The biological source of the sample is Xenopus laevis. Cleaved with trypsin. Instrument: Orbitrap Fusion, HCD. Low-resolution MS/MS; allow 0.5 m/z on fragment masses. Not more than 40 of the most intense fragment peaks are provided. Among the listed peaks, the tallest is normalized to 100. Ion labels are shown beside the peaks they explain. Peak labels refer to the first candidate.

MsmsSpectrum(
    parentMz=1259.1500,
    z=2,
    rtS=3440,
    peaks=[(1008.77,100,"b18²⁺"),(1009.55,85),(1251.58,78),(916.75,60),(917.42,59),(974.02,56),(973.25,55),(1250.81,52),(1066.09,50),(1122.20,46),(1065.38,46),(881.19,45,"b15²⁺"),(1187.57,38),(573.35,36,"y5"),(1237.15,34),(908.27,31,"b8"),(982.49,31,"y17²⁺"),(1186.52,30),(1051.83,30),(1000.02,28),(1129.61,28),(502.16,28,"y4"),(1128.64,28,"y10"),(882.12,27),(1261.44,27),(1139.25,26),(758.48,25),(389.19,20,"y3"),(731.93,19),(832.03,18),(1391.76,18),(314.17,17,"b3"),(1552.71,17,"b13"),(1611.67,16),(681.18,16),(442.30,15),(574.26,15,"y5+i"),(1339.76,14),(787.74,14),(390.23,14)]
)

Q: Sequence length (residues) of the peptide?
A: 22 residues.

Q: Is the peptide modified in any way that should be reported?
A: Nope.

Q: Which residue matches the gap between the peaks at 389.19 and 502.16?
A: The observed gap, 112.97, agrees with the residue mass of leucine or isoleucine (L/I), 113.08.

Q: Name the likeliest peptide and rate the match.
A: IEALQTHDNHMVYHAALALIEK - 99%